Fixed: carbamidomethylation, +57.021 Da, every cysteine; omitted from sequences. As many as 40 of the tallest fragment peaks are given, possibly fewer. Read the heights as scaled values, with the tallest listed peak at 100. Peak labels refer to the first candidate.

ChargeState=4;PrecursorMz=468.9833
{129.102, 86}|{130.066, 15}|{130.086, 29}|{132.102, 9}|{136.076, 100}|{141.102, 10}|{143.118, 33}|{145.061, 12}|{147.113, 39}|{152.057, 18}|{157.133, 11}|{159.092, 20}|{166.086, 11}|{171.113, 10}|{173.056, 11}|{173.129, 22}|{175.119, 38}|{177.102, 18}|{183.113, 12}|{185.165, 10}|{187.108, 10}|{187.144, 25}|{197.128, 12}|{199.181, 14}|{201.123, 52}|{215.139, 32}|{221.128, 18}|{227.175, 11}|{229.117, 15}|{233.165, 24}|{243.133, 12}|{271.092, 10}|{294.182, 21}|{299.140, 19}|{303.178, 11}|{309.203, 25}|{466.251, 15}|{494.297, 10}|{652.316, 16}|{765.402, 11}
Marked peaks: y1-18 (129.10), y1-17 (130.09), imm. Y (136.08), a2 (145.06), y1 (147.11), b2 (173.06), y3^2 (197.13), y2 (294.18), y4 (494.30)
Interpretation: GDLEEYGHDLLHTVFK [good]
Mods: none
Formula: C85H125N21O27
Precursor mass error: -0.7 ppm
Bond coverage: 5 of 15
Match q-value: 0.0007
Species: Mus musculus

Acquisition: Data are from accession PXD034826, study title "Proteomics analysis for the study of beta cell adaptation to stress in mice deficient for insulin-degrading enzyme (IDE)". Species: Mus musculus. Cleavage enzyme: trypsin. Instrument of acquisition: timsTOF. Fragment m/z values are singly charged equivalents where a charge could be assigned, and as recorded otherwise.